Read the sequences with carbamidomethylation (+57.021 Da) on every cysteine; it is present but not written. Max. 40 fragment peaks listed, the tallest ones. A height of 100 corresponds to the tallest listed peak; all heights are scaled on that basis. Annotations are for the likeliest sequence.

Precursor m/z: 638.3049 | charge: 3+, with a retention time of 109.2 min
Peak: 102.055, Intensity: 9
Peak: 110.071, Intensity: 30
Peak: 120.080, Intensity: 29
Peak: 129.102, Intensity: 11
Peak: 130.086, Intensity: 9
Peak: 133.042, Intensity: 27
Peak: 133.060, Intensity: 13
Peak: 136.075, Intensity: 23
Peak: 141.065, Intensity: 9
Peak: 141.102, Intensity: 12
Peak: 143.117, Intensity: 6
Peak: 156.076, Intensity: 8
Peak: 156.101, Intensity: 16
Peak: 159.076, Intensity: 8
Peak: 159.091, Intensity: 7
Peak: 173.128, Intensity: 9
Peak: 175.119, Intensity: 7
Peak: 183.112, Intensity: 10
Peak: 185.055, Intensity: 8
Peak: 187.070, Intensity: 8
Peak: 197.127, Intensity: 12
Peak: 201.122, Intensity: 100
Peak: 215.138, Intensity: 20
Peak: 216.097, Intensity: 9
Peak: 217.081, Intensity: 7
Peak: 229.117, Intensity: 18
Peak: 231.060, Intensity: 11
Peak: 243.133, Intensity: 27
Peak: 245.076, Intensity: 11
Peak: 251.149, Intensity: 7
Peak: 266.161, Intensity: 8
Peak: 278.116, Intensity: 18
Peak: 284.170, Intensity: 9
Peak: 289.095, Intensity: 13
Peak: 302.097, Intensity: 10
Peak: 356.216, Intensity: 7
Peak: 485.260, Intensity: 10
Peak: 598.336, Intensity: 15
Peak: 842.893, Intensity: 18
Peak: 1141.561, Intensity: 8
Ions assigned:
201.122  a2
110.071  H immonium
133.042  C(cam) immonium
842.893  y14++
229.117  b2
129.102  y1-H2O
302.097  internal-ADD
284.170  y2
102.055  E immonium
130.086  y1-NH3
1141.561  y9
266.161  y2-H2O
Proposed peptides:
  DIADDELDDICQILHK, 0.60
Precursor neutral mass: 1911.893 Da

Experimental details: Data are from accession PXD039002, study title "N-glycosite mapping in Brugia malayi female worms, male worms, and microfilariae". Taxonomy: Brugia malayi. Recorded for this sample: material: microfilariae; time: microfilariae; treatment: PNGase F deglycosylation in 18O water; extract: total tryptic peptides (no enrichment). Digested with trypsin. The measurements used Q Exactive as the mass spectrometer and HCD for fragmentation.